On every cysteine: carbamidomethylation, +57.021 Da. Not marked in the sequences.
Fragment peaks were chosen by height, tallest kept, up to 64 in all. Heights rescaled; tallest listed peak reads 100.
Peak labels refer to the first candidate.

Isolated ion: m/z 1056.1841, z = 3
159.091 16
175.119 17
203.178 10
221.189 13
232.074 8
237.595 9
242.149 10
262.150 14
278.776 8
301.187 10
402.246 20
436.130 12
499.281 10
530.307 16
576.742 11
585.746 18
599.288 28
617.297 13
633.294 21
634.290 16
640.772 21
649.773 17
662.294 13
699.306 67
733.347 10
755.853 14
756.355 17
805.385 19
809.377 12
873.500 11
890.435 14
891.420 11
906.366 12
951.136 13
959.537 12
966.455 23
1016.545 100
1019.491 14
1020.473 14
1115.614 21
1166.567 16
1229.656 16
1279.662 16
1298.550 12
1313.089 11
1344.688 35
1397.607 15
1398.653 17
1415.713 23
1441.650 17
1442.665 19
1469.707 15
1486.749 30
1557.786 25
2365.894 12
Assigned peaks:
* 175.12 = y1 +R
* 402.25 = y3 +NI
* 530.31 = y4 +Q
* 959.54 = y8
* 1016.55 = y9 +G
* 1115.61 = y10 +V
* 1229.66 = y11 +N
* 1344.69 = y12 +D
* 1415.71 = y13 +A
* 1486.75 = y14 +A
* 1557.79 = y15 +A
* 436.13 = b3 +M[+15.9949]CQ
* 662.29 = b5 +LL
* 906.37 = b7 +DE
* 1298.55 = b10 +YTQ
* 1397.61 = b11 +V
* 1469.71 = y14-NH3
* 242.15 = VAA internal
Peptide call: M[+15.9949]CQLLDEYTQVLVAAADNVGSTQLQNIR (very high)
Mods: oxidation on M1
Calculated mass: 3165.5434 Da
Error: -4.1 ppm
Backbone bonds with an ion: 16 of 27
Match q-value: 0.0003
Source protein: 60S acidic ribosomal protein P0 (LOC104238905, A0A1U7XYU9)
Measured neutral mass: 3165.530 Da

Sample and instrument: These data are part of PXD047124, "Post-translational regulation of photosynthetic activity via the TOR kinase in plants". Source organism: Nicotiana benthamiana. Conditions of this sample: material: leaf; treatment: biotin labelling; time: 2 h; extract: streptavidin enrichment of biotinylated proteins. The sample was digested using trypsin. Fragmentation was carried out by HCD, with Q Exactive as the instrument.